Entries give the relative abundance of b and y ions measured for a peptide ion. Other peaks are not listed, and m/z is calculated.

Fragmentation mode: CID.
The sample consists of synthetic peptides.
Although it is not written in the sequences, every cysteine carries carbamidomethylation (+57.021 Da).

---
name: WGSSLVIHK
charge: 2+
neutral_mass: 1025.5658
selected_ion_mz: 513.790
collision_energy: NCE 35
mz: [147.113, 244.108, 248.666, 284.172, 331.140, 392.240, 397.256, 418.172, 420.751, 440.737, 496.324, 531.256, 609.408, 630.325, 696.440, 743.409, 783.472, 840.494, 880.468]
intensity: [10, 70, 10, 50, 70, 100, 100, 20, 50, 30, 1000, 30, 70, 30, 120, 30, 220, 190, 110]
label: ["y1", "b2", "y4 2+", "y2", "b3", "y7 2+", "y3", "b4", "y8 2+", "b8 2+", "y4", "b5", "y5", "b6", "y6", "b7", "y7", "y8", "b8"]

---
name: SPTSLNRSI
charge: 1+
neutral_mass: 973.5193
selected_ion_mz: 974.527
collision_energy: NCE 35
mz: [373.172, 375.235, 486.256, 489.278, 600.299, 602.362, 689.394, 756.400, 790.442, 843.432, 887.495]
intensity: [30, 70, 80, 120, 140, 90, 220, 1000, 290, 410, 80]
label: ["b4", "y3", "b5", "y4", "b6", "y5", "y6", "b7", "y7", "b8", "y8"]

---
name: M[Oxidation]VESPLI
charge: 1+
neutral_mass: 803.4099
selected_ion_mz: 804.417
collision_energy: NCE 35
mz: [245.186, 247.111, 342.239, 376.154, 429.271, 463.186, 558.313, 560.238, 673.323]
intensity: [10, 100, 410, 100, 340, 900, 120, 60, 1000]
label: ["y2", "b2", "y3", "b3", "y4", "b4", "y5", "b5", "b6"]

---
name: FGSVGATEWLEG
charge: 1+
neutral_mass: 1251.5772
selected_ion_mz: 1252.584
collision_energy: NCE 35
mz: [504.245, 620.304, 633.288, 734.336, 749.346, 805.373, 862.394, 935.426, 961.463, 1048.510, 1105.516, 1177.552]
intensity: [40, 27, 40, 67, 133, 67, 200, 347, 107, 760, 13, 1000]
label: ["y4", "b7", "y5", "y6", "b8", "y7", "y8", "b9", "y9", "b10", "y11", "b11"]

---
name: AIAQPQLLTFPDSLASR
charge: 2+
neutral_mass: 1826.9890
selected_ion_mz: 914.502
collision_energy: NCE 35
mz: [333.188, 384.224, 446.272, 533.304, 553.796, 609.336, 648.331, 722.893, 745.384, 786.923, 822.441, 835.504, 892.452, 936.551, 993.500, 1083.620, 1106.584, 1219.668, 1295.699, 1347.727, 1444.779, 1495.816, 1566.853, 1643.875, 1653.885]
intensity: [20, 50, 10, 70, 20, 30, 20, 800, 790, 110, 110, 300, 470, 150, 660, 290, 390, 140, 30, 30, 1000, 30, 30, 10, 10]
label: ["y3", "b4", "y4", "y5", "y10 2+", "b6", "y6", "y13 2+", "y7", "y14 2+", "y15 2+", "b8", "y8", "b9", "y9", "b10", "y10", "y11", "b12", "y12", "y13", "b14", "b15", "y15", "b16"]

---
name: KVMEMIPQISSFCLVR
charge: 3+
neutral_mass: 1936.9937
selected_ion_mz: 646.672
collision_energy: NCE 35
mz: [274.187, 347.689, 359.211, 387.271, 391.205, 415.219, 434.721, 479.248, 488.254, 491.263, 535.790, 547.302, 555.292, 579.307, 603.819, 619.294, 622.823, 660.361, 694.370, 696.357, 732.378, 776.372, 781.403, 790.402, 832.914, 855.922, 868.435, 882.448, 905.457, 957.490, 981.519, 1070.574, 1157.606, 1206.630]
intensity: [80, 40, 30, 40, 40, 20, 80, 150, 50, 70, 480, 180, 30, 420, 1000, 220, 80, 100, 250, 90, 620, 80, 250, 20, 170, 10, 530, 240, 20, 150, 120, 70, 10, 10]
label: ["y2", "y5 2+", "b3", "y3", "y6 2+", "b7 2+", "y7 2+", "b8 2+", "b4", "y8 2+", "b9 2+", "y4", "y9 2+", "b10 2+", "y10 2+", "b5", "b11 2+", "y11 2+", "y5", "b12 2+", "b6", "b13 2+", "y6", "y13 2+", "b14 2+", "y14 2+", "y7", "b15 2+", "y15 2+", "b8", "y8", "b9", "b10", "y10"]

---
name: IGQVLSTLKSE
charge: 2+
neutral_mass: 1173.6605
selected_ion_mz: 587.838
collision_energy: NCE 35
mz: [171.113, 235.092, 299.171, 363.187, 389.221, 398.240, 470.795, 476.271, 502.785, 511.324, 514.311, 531.295, 577.319, 598.356, 664.351, 699.404, 777.435, 812.488, 876.504, 940.583, 1004.562, 1027.615, 1061.584]
intensity: [20, 390, 300, 320, 10, 300, 30, 210, 150, 500, 130, 60, 230, 50, 1000, 70, 830, 400, 310, 550, 30, 180, 80]
label: ["b2", "y2", "b3", "y3", "y7 2+", "b4", "b9 2+", "y4", "y9 2+", "b5", "b10 2+", "y10 2+", "y5", "b6", "y6", "b7", "y7", "b8", "y8", "b9", "y9", "b10", "y10"]

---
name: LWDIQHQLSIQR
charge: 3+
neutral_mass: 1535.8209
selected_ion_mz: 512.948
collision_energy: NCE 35
mz: [300.171, 415.198, 416.262, 441.251, 461.233, 503.294, 505.281, 561.823, 616.378, 619.336, 656.340, 712.376, 744.436]
intensity: [110, 30, 20, 30, 20, 80, 10, 90, 30, 1000, 10, 200, 10]
label: ["b2", "b3", "y3", "y7 2+", "b7 2+", "y4", "y8 2+", "y9 2+", "y5", "y10 2+", "b5", "y11 2+", "y6"]

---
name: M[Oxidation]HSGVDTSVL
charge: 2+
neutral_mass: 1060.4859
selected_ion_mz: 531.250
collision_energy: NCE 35
mz: [231.170, 372.134, 416.169, 419.250, 465.703, 643.250, 744.298, 831.330, 930.399]
intensity: [73, 49, 122, 24, 1000, 49, 73, 244, 244]
label: ["y2", "b3", "b8 2+", "y4", "b9 2+", "b6", "b7", "b8", "b9"]

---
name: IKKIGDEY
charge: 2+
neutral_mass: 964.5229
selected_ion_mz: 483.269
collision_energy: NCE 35
mz: [182.081, 242.186, 270.697, 311.124, 328.211, 370.281, 392.732, 426.151, 426.727, 540.387, 596.256, 655.414, 724.351, 784.456, 852.446]
intensity: [210, 150, 20, 40, 40, 100, 320, 40, 400, 30, 130, 240, 1000, 240, 210]
label: ["y1", "b2", "b5 2+", "y2", "b6 2+", "b3", "b7 2+", "y3", "y7 2+", "b5", "y5", "b6", "y6", "b7", "y7"]

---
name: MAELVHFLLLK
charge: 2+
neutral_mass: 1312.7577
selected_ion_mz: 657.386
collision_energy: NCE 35
mz: [203.085, 260.197, 332.127, 373.281, 385.750, 414.707, 435.284, 445.212, 471.249, 486.365, 491.826, 527.791, 544.280, 556.347, 591.866, 633.433, 681.339, 770.492, 828.407, 869.561, 941.491, 982.645, 1054.575, 1111.687, 1167.659, 1182.724]
intensity: [60, 80, 290, 110, 50, 20, 30, 220, 20, 100, 100, 20, 140, 300, 330, 320, 150, 1000, 110, 660, 180, 250, 300, 170, 250, 60]
label: ["b2", "y2", "b3", "y3", "y6 2+", "b7 2+", "y7 2+", "b4", "b8 2+", "y4", "y8 2+", "b9 2+", "b5", "y9 2+", "y10 2+", "y5", "b6", "y6", "b7", "y7", "b8", "y8", "b9", "y9", "b10", "y10"]

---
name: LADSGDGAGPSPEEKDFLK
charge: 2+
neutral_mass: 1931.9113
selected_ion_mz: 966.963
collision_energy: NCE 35
mz: [300.155, 387.187, 407.265, 444.209, 522.292, 559.236, 595.309, 616.257, 623.819, 650.387, 659.338, 687.294, 687.849, 744.316, 745.362, 763.834, 773.873, 779.430, 817.389, 837.368, 841.369, 874.902, 893.910, 908.472, 910.421, 928.401, 1005.525, 1025.453, 1092.557, 1154.496, 1189.610, 1246.631, 1283.539, 1317.668, 1374.690, 1411.634, 1489.717, 1526.661, 1546.738, 1633.770, 1673.729, 1748.797, 1786.813]
intensity: [20, 20, 180, 20, 120, 210, 40, 50, 60, 180, 30, 90, 310, 100, 140, 20, 130, 200, 600, 70, 40, 200, 60, 30, 210, 90, 520, 20, 80, 70, 530, 1000, 70, 130, 710, 30, 60, 200, 40, 10, 80, 10, 70]
label: ["b3", "b4", "y3", "b5", "y4", "b6", "y10 2+", "b7", "y11 2+", "y5", "y12 2+", "b8", "y13 2+", "b9", "y14 2+", "b16 2+", "y15 2+", "y6", "y16 2+", "b17 2+", "b10", "y17 2+", "b18 2+", "y7", "y18 2+", "b11", "y8", "b12", "y9", "b13", "y10", "y11", "b14", "y12", "y13", "b15", "y14", "b16", "y15", "y16", "b17", "y17", "b18"]

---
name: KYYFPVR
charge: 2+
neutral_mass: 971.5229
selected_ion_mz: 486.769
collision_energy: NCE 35
mz: [175.119, 274.187, 292.166, 371.240, 455.229, 518.309, 602.297, 681.372, 798.419, 844.435]
intensity: [20, 20, 80, 80, 30, 160, 40, 650, 50, 1000]
label: ["y1", "y2", "b2", "y3", "b3", "y4", "b4", "y5", "b6", "y6"]